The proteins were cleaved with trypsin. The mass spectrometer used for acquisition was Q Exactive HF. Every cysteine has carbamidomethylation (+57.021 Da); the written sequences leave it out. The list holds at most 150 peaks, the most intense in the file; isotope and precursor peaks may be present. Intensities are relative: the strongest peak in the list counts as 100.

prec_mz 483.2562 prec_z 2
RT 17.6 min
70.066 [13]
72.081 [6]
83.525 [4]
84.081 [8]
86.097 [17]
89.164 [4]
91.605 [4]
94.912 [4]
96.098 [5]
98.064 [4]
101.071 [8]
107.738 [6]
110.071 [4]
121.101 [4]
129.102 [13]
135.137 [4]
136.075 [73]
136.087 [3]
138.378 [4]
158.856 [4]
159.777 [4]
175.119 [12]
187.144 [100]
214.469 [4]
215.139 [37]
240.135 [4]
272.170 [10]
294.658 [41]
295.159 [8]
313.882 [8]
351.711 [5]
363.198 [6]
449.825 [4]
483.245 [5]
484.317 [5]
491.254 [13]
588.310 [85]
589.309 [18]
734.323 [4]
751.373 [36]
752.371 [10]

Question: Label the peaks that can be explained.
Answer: 187.144 [a2]; 588.310 [y5]; 136.075 [Y immonium]; 294.658 [y5^2+]; 215.139 [b2]; 751.373 [y6]; 589.309 [y5 M+1]; 86.097 [L/I immonium]; 491.254 [y4]; 70.066 [P immonium]; 175.119 [y1]; 752.371 [y6 M+1]; 101.071 [Q immonium]; 295.159 [y5^2+ M+1]; 363.198 [y3]

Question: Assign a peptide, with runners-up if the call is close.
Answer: TLYPQTSR [firm]

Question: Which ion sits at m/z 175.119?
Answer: m/z 175.119 is labelled y1, which refers to the last residue (R), charge 1+.

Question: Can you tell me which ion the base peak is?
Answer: The ion a2 accounts for m/z 187.144: the first 2 residues (TL), charge 1+, minus CO.

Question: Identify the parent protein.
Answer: Large ribosomal subunit protein uL3 (ASPBRDRAFT_192519, A0A1L9UXM0), residues 367 to 374.

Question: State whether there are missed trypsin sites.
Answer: No, none.